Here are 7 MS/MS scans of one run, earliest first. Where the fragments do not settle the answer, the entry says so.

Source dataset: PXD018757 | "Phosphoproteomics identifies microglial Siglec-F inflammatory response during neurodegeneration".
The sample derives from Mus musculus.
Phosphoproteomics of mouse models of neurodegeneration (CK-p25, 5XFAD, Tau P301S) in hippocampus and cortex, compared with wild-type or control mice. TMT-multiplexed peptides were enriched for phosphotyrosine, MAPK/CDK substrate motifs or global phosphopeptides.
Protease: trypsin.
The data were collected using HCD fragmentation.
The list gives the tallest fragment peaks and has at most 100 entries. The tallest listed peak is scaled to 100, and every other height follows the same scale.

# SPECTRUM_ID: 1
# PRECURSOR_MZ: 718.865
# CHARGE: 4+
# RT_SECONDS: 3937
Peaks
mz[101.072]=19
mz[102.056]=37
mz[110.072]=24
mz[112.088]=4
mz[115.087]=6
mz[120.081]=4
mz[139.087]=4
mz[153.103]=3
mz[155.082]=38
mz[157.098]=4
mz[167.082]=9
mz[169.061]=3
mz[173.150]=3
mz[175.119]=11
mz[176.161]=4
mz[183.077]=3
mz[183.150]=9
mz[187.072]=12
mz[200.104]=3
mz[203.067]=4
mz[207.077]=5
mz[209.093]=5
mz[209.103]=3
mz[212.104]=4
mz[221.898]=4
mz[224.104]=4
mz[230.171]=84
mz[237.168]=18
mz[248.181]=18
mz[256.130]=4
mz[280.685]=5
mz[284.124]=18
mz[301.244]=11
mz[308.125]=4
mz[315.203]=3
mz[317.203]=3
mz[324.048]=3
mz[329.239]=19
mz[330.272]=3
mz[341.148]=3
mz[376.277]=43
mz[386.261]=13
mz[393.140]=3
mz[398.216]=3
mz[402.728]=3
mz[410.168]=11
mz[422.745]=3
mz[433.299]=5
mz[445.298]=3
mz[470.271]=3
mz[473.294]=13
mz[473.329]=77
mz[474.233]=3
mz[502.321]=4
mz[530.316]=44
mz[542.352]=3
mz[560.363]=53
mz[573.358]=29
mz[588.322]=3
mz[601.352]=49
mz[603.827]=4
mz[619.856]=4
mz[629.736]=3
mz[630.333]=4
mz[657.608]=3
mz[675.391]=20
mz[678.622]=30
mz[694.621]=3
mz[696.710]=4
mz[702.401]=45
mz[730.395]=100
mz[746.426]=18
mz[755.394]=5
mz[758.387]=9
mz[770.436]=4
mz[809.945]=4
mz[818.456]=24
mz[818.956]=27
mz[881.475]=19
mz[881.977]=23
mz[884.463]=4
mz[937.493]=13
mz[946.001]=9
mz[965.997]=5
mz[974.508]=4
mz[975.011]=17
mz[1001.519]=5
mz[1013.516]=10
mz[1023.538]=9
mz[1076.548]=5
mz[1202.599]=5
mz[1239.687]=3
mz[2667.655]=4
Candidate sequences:
1. [TMT6plex]-VGSGAEPGEGS[Phospho]PGSRPGPIQADSPK[TMT6plex]: 98%
Theoretical neutral mass: 2871.4170 Da | Matched intensity: 74% | From protein: Protein FAM193B (Fam193b, Q3U2K0) | Position in protein: 754-778
Labelled peaks: 376.277 (y1 +K[TMT6plex]), 473.329 (y2 +P), 237.168 (y2++), 560.363 (y3 +S), 280.685 (y3++), 675.391 (y4 +D), 746.426 (y5 +A), 619.856 (y10++), 818.456 (y14++), 329.239 (b1 +[TMT6plex]-V), 386.261 (b2 +G), 473.294 (b3 +S), 530.316 (b4 +G), 601.352 (b5 +A), 730.395 (b6 +E), 884.463 (b8 +PG), 1013.516 (b9 +E), 542.352 (y3-H2O), 809.945 (y14-NH3++), 881.475 (y16-H3PO4++), 946.001 (y17-H3PO4++), 974.508 (y18-H3PO4++), 301.244 (a1), 445.298 (a3), 502.321 (a4), 573.358 (a5), 702.401 (a6), 155.082 (internal-PG), 169.061 (internal-GE-H2O), 187.072 (internal-GE), 200.104 (internal-QA), 203.067 (internal-DS), 284.124 (internal-EPG), 341.148 (internal-PGEG), 398.216 (internal-PGSR), 101.072 (immonium Q), 102.056 (immonium E), 112.088 (immonium R-NH3), 230.171 (intact tag), 818.956 (y14++ M+1), 881.977 (y16-H3PO4++ M+1)

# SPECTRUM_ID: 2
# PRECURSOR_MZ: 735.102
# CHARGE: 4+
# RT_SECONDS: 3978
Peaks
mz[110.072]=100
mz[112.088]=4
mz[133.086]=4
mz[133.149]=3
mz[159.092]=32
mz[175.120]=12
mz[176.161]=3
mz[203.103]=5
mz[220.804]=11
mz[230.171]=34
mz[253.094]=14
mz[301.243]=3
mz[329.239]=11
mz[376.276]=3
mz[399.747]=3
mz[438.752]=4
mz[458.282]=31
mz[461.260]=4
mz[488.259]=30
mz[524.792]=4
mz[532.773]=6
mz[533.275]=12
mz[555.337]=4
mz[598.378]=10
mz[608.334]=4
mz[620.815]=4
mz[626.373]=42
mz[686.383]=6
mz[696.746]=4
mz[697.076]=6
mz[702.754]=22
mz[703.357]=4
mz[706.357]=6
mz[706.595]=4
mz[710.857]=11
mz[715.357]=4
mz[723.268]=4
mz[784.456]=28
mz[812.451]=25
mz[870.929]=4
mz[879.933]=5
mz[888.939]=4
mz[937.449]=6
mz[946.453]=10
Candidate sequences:
1. [TMT6plex]-VEPAWHDQDETSS[Phospho]VK[TMT6plex]SDGAGGAR: 35%
2. [TMT6plex]-VEPAWHDQDETSSVK[TMT6plex]S[Phospho]DGAGGAR: 35%
3. [TMT6plex]-VEPAWHDQDETS[Phospho]SVK[TMT6plex]SDGAGGAR: 10%
4. [TMT6plex]-VEPAWHDQDET[Phospho]SSVK[TMT6plex]SDGAGGAR: 5%
Same sequence; the site is what is uncertain.
From protein: La-related protein 1 (Larp1, Q6ZQ58) | Position in protein: 287-309
Labelled peaks (best match): 175.120 (y1 +R), 488.259 (y6), 329.239 (b1 +[TMT6plex]-V), 458.282 (b2 +E), 555.337 (b3 +P), 626.373 (b4 +A), 812.451 (b5 +W), 532.773 (b7++ +HD), 608.334 (y11-H3PO4++), 301.243 (a1), 598.378 (a4), 784.456 (a5), 253.094 (internal-HD), 110.072 (immonium H), 112.088 (immonium R-NH3), 159.092 (immonium W), 230.171 (intact tag)

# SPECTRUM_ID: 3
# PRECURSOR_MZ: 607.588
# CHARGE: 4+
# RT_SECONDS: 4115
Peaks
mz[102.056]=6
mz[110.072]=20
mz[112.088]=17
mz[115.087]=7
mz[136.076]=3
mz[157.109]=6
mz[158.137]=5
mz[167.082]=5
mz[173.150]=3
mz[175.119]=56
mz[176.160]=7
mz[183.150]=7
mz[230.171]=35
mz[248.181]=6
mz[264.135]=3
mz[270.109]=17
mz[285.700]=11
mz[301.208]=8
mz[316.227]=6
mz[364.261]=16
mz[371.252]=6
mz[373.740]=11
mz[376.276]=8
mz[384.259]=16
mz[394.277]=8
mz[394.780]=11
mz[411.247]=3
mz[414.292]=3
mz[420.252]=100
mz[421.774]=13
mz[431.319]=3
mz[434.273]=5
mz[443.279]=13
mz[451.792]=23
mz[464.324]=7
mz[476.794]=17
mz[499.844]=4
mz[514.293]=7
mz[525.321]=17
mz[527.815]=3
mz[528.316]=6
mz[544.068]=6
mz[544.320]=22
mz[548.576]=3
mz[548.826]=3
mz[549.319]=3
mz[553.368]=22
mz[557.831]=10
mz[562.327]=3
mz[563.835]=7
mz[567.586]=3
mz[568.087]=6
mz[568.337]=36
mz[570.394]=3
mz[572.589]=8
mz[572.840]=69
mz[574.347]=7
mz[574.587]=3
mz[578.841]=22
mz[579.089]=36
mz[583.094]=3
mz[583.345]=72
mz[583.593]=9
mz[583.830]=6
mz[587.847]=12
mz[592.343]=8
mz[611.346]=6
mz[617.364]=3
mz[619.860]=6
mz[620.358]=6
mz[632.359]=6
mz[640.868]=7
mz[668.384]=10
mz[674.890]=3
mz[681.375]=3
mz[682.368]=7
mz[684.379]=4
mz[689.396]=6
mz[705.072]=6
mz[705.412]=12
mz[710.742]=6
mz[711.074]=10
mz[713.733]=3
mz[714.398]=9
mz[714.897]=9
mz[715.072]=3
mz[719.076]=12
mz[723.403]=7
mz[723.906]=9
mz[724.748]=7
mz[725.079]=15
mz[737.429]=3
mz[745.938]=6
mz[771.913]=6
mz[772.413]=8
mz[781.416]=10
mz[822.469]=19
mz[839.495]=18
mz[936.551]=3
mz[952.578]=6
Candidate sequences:
1. [TMT6plex]-ALRPGDLPPS[Phospho]PDDVK[TMT6plex]RR: 99%
Theoretical neutral mass: 2426.3201 Da | Matched intensity: 41% | From protein: Tripartite motif-containing protein 3 (Trim3, Q9R1R2) | Position in protein: 418-434
Labelled peaks: 175.119 (y1 +R), 394.277 (y4++ +VK[TMT6plex]R), 451.792 (y5++ +D), 557.831 (y7++ +PD), 301.208 (b1 +[TMT6plex]-A), 414.292 (b2 +L), 570.394 (b3 +R), 285.700 (b3++), 839.495 (b6 +PGD), 420.252 (b6++), 952.578 (b7 +L), 476.794 (b7++), 525.321 (b8++ +P), 157.109 (y1-H2O), 443.279 (y5-NH3++), 548.826 (y7-H2O++), 549.319 (y7-NH3++), 592.343 (y8-H3PO4++), 640.868 (y9-H3PO4++), 689.396 (y10-H3PO4++), 745.938 (y11-H3PO4++), 553.368 (b3-NH3), 822.469 (b6-NH3), 411.247 (b6-H2O++), 714.398 (b12-H3PO4++), 771.913 (b13-H3PO4++), 583.094 (precursor-H3PO4++++), 270.109 (internal-PGD), 112.088 (immonium R-NH3), 230.171 (intact tag), 714.897 (b12-H3PO4++ M+1), 772.413 (b13-H3PO4++ M+1)

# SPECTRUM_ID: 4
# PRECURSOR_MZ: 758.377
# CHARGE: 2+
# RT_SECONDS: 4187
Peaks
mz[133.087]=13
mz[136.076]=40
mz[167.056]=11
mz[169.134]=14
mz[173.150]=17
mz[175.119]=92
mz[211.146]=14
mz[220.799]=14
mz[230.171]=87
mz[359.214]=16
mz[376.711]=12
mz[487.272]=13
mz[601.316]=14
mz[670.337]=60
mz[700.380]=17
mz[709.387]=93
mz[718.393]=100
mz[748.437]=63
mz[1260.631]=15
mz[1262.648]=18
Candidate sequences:
1. [TMT6plex]-EQNS[Phospho]PIYISR: 99%
Theoretical neutral mass: 1514.7333 Da | Matched intensity: 68%
Labelled peaks: 175.119 (y1 +R), 748.437 (y6), 359.214 (b1 +[TMT6plex]-E), 487.272 (b2 +Q), 601.316 (b3 +N), 670.337 (b4-H3PO4), 709.387 (precursor-H3PO4++), 211.146 (internal-PI), 136.076 (immonium Y), 230.171 (intact tag)

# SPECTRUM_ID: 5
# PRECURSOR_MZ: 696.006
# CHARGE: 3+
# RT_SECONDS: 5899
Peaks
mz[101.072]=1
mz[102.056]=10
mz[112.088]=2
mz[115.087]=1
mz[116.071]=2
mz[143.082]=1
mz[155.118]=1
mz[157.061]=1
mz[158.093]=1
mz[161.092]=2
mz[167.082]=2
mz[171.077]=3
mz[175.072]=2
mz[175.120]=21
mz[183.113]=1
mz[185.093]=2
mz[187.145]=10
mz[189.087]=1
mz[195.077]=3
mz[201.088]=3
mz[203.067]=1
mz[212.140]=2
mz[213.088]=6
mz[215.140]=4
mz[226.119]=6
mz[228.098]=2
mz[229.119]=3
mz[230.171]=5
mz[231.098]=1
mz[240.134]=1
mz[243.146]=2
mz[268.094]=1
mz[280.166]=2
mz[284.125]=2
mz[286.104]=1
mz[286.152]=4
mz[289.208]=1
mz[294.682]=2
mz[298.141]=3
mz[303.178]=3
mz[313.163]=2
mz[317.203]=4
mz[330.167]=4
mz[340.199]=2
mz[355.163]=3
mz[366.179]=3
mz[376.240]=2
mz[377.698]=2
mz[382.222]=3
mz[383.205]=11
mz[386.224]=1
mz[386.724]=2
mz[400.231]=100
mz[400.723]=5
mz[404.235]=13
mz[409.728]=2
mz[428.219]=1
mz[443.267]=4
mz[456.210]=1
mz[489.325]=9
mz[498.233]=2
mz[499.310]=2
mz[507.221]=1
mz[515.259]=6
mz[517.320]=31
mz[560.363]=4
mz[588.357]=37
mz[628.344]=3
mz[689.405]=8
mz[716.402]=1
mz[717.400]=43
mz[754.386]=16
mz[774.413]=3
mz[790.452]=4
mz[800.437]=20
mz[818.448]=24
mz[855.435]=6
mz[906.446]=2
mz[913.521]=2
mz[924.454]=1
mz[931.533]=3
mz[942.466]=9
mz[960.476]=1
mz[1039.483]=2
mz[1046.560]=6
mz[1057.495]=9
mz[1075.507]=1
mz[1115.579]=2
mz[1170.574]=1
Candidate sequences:
1. [TMT6plex]-SSLAETLDSTGS[Phospho]LDPQR: 98%
Theoretical neutral mass: 2084.9830 Da | Matched intensity: 87% | From protein: Solute carrier family 23 member 2 (Slc23a2, Q9EPR4) | Position in protein: 70-86
Labelled peaks: 175.120 (y1 +R), 303.178 (y2 +Q), 400.231 (y3 +P), 515.259 (y4 +D), 628.344 (y5 +L), 317.203 (b1 +[TMT6plex]-S), 404.235 (b2 +S), 517.320 (b3 +L), 588.357 (b4 +A), 717.400 (b5 +E), 818.448 (b6 +T), 931.533 (b7 +L), 1046.560 (b8 +D), 158.093 (y1-NH3), 286.152 (y2-NH3), 382.222 (y3-H2O), 383.205 (y3-NH3), 498.233 (y4-NH3), 754.386 (y7-H3PO4), 377.698 (y7-H3PO4++), 855.435 (y8-H3PO4), 428.219 (y8-H3PO4++), 942.466 (y9-H3PO4), 1057.495 (y10-H3PO4), 1170.574 (y11-H3PO4), 386.224 (b2-H2O), 499.310 (b3-H2O), 800.437 (b6-H2O), 913.521 (b7-H2O), 1115.579 (b9-H2O), 289.208 (a1), 376.240 (a2), 489.325 (a3), 560.363 (a4), 689.405 (a5), 790.452 (a6), 161.092 (internal-ST-CO), 171.077 (internal-ST-H2O), 175.072 (internal-DS-CO), 185.093 (internal-DP-CO), 187.145 (internal-TL-CO), 189.087 (internal-ST), 201.088 (internal-AE), 203.067 (internal-DS), 213.088 (internal-DP), 215.140 (internal-TL), 226.119 (internal-PQ), 229.119 (internal-LD), 231.098 (internal-ET), 330.167 (internal-TLD), 101.072 (immonium Q), 102.056 (immonium E), 112.088 (immonium R-NH3), 230.171 (intact tag)

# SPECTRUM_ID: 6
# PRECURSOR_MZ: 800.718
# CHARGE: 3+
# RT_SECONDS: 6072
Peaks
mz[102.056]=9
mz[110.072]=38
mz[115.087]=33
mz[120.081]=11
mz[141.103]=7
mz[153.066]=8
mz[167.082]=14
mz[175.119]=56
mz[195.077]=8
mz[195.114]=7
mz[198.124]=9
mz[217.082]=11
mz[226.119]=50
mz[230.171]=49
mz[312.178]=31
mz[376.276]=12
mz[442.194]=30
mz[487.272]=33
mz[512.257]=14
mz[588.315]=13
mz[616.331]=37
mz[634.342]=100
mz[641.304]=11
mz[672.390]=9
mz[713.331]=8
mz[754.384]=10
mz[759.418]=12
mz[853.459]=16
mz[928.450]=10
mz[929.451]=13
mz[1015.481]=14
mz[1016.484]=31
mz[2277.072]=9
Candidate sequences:
1. [TMT6plex]-SST[Phospho]FPQTDVLSSSLEAEHR: 45%
2. [TMT6plex]-SS[Phospho]TFPQTDVLSSSLEAEHR: 35%
3. [TMT6plex]-S[Phospho]STFPQTDVLSSSLEAEHR: 15%
Same sequence; the site is what is uncertain.
From protein: Vasculin (Gpbp1, Q6NXH3) | Position in protein: 369-387
Labelled peaks (best match): 175.119 (y1 +R), 312.178 (y2 +H), 512.257 (y4 +AE), 641.304 (y5 +E), 754.384 (y6 +L), 928.450 (y8 +SS), 1015.481 (y9 +S), 487.272 (b3-H3PO4), 634.342 (b4-H3PO4), 198.124 (internal-PQ-CO), 217.082 (internal-TD), 226.119 (internal-PQ), 442.194 (internal-PQTD), 102.056 (immonium E), 110.072 (immonium H), 120.081 (immonium F), 230.171 (intact tag)

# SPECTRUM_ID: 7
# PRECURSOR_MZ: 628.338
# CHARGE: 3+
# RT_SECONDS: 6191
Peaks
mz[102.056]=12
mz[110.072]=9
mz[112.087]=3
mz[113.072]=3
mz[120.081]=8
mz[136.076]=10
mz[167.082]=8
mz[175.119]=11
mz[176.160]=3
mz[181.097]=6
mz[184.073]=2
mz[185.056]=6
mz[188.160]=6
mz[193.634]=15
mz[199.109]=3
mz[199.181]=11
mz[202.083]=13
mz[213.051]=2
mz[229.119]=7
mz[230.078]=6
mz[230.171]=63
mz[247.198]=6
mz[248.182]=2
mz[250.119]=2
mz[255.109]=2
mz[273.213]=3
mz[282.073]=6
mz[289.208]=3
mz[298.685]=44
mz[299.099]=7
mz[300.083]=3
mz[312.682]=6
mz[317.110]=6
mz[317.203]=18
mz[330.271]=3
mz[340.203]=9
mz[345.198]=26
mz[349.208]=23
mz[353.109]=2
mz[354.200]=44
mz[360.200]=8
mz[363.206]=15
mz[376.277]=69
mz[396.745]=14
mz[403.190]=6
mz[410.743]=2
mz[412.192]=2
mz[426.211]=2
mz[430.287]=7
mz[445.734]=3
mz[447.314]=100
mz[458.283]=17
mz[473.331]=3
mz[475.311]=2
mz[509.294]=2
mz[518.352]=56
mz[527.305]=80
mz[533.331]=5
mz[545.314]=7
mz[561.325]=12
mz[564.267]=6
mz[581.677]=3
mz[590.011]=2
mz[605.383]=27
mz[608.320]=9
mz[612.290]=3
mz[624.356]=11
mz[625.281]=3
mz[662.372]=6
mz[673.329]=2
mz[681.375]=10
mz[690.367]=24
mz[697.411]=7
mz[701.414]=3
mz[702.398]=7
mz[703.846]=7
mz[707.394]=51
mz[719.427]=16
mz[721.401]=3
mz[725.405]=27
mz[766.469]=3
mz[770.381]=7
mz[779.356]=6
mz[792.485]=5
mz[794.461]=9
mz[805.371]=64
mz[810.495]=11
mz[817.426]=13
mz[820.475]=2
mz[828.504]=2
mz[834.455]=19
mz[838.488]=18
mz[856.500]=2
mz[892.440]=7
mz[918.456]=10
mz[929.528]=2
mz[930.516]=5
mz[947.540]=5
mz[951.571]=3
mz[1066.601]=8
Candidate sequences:
1. [TMT6plex]-DLS[Phospho]PTLLDNSAAK[TMT6plex]: 99%
Theoretical neutral mass: 1881.9855 Da | Matched intensity: 57% | From protein: CTTNBP2 N-terminal-like protein (Cttnbp2nl, Q99LJ0) | Position in protein: 486-498
Labelled peaks: 376.277 (y1 +K[TMT6plex]), 447.314 (y2 +A), 518.352 (y3 +A), 605.383 (y4 +S), 719.427 (y5 +N), 834.455 (y6 +D), 947.540 (y7 +L), 345.198 (b1 +[TMT6plex]-D), 458.283 (b2 +L), 625.281 (b3 +S[Phospho]), 701.414 (y5-H2O), 702.398 (y5-NH3), 817.426 (y6-NH3), 929.528 (y7-H2O), 930.516 (y7-NH3), 527.305 (b3-H3PO4), 624.356 (b4-H3PO4), 725.405 (b5-H3PO4), 805.371 (b5-H2O), 838.488 (b6-H3PO4), 918.456 (b6-H2O), 951.571 (b7-H3PO4), 1066.601 (b8-H3PO4), 317.203 (a1), 430.287 (a2), 181.097 (internal-PT-H2O), 184.073 (internal-NS-H2O), 199.109 (internal-PT), 202.083 (internal-NS), 229.119 (internal-LD), 230.078 (internal-DN), 299.099 (internal-DNS-H2O), 317.110 (internal-DNS), 230.171 (intact tag)